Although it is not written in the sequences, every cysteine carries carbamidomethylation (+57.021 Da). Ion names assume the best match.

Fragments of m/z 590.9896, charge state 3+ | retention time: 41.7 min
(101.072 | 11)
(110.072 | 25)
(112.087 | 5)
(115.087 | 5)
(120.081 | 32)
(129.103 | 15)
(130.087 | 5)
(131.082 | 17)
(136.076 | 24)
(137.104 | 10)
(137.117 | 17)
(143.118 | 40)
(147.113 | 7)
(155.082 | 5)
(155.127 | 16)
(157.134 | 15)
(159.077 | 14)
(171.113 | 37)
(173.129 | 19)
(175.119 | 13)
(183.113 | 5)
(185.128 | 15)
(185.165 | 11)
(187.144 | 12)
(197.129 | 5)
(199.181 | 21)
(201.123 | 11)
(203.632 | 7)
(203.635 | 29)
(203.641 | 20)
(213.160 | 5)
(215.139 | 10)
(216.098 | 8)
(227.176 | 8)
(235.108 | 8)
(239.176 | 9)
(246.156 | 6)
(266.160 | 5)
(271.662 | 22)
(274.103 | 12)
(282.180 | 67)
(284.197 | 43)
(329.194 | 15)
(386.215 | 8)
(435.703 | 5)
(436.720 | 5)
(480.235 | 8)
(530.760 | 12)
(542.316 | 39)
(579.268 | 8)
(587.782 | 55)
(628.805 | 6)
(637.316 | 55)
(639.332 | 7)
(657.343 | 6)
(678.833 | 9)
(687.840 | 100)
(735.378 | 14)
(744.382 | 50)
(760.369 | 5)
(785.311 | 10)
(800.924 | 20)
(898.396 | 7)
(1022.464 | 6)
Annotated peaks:
- 175.119: y1
- 329.194: y3
- 542.316: y5
- 271.662: y5^2+
- 657.343: y6
- 436.720: y8^2+
- 480.235: y9^2+
- 530.760: y10^2+
- 587.782: y11^2+
- 637.316: y12^2+
- 687.840: y13^2+
- 744.382: y14^2+
- 800.924: y15^2+
- 171.113: b2
- 284.197: b3
- 579.268: y11-17^2+
- 628.805: y12-17^2+
- 678.833: y13-18^2+
- 735.378: y14-18^2+
- 143.118: a2
- 155.082: int PG
- 173.129: int TV-28
- 183.113: int TV-18
- 187.144: int LT-28
- 197.129: int LT-18
- 199.181: int LL-28
- 201.123: int TV
- 215.139: int LT
- 216.098: int NT
- 227.176: int LL
- 101.072: immonium Q
- 112.087: immonium R-17
First choice: GLLLTVNTSSQN(deam)GRPGR [99%]
Modified residues: deamidation on N12
Calculated monoisotopic mass: 1769.9384 Da
Precursor mass error: +4.8 ppm
Order not shown by the fragments: G1-L2, S10-Q11, G13-R14, P15-G16

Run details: Organism: Homo sapiens. Sample conditions: strain: HEK293; material: cells; method: SILAC labelling; fraction: 03. The sample was digested using trypsin. Fragmentation by HCD.